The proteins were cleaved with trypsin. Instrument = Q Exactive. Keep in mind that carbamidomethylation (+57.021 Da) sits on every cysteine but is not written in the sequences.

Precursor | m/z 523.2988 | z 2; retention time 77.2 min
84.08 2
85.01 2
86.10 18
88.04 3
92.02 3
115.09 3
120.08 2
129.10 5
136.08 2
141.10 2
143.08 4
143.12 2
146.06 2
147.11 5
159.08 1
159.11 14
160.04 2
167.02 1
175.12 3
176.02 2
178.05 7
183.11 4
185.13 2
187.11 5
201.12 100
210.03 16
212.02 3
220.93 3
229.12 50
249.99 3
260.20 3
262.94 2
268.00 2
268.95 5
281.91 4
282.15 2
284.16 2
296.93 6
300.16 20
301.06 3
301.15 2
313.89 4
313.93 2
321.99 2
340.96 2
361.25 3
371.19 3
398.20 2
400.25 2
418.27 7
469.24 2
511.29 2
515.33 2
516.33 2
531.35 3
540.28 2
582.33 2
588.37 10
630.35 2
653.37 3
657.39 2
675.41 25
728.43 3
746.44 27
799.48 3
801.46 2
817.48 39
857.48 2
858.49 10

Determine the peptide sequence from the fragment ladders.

Precursor neutral mass is 1044.583 Da (m/z 523.2988, charge state 2+).

y ladder, read from the C-terminal end, beginning with water plus a proton (19.018):
y1 147.11: +128.09 = K
y2 260.20: +113.09 = L/I
y3 361.25: +101.05 = T
y4 418.27: +57.02 = G
y5 531.35: +113.08 = L/I
y6 588.37: +57.02 = G
y7 675.41: +87.04 = S
y8 746.44: +71.03 = A
y9 817.48: +71.04 = A
Remainder from the last y ion to MH+: 228.11 = a gap (could be D + L/I, or E + V, or M + P, in either order)

With a proton (1.007) as the starting point, the b ladder from the N-terminus reads:
b2 229.12: +228.11 = a gap (could be D + L/I, or E + V, or M + P, in either order)
b3 300.16: +71.04 = A
b4 371.19: +71.03 = A

Sequence with mass gaps: <gap 228.11>AASGLGTLK. Mass does not tell L from I, so L stands for either.

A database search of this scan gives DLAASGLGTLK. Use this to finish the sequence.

DL weighs 228.111, for the gap of 228.11.
Whole peptide: calculated 1044.582 Da, measured 1044.583.

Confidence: 0.99
Labelled peaks: y1 147.11 | y2 260.20 | y3 361.25 | y4 418.27 | y5 531.35 | y6 588.37 | y7 675.41 | y8 746.44 | y9 817.48 | b2 229.12 | b3 300.16 | b4 371.19 | y1-H2O 129.10 | y7-H2O 657.39 | y8-H2O 728.43 | y9-H2O 799.48 | b3-H2O 282.15 | a1 88.04 | a2 201.12 | internal AA-CO 115.09 | internal AA 143.08 | internal AS 159.08 | internal LA 185.13 | imm K-NH3 84.08 | imm L/I 86.10